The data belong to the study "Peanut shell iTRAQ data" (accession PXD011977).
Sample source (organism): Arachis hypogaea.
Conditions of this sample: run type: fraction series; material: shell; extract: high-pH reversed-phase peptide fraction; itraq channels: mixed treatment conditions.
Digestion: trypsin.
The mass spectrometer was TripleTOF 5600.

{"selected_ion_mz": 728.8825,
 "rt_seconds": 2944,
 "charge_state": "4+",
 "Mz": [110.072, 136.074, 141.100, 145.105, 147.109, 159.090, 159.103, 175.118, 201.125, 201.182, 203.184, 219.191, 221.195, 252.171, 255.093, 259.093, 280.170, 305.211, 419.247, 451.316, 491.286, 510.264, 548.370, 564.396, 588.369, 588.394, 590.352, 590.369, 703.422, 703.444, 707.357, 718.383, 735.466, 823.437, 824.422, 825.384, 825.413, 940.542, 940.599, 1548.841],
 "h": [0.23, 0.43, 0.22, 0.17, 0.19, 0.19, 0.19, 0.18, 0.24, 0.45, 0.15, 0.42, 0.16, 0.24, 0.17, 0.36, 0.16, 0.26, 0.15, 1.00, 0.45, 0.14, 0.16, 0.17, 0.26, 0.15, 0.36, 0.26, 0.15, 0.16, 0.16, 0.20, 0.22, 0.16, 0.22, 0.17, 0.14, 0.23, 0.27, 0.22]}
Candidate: [iTRAQ8plex]-WVISGEGSDEIFGGYLYFHK[iTRAQ8plex]
Assignment confidence: good
PTMs: an iTRAQ 8-plex tag on the N-terminus and an iTRAQ 8-plex tag on K20
Explained intensity: 38%
Backbone bonds with an ion: 7 of 19
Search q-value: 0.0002
Measured neutral mass: 2911.501 Da
Residues whose order the peaks leave open: S4-E10, F12-F18
Peak identities: 451.316: y1+ | 491.286: b1+ | 136.074: immonium Y | 590.352: b2+ | 588.369: y2+ | 305.211: tag ion | 110.072: immonium H | 1548.841: y10+ | 718.383: y9++ | 159.090: immonium W | 703.444: b3+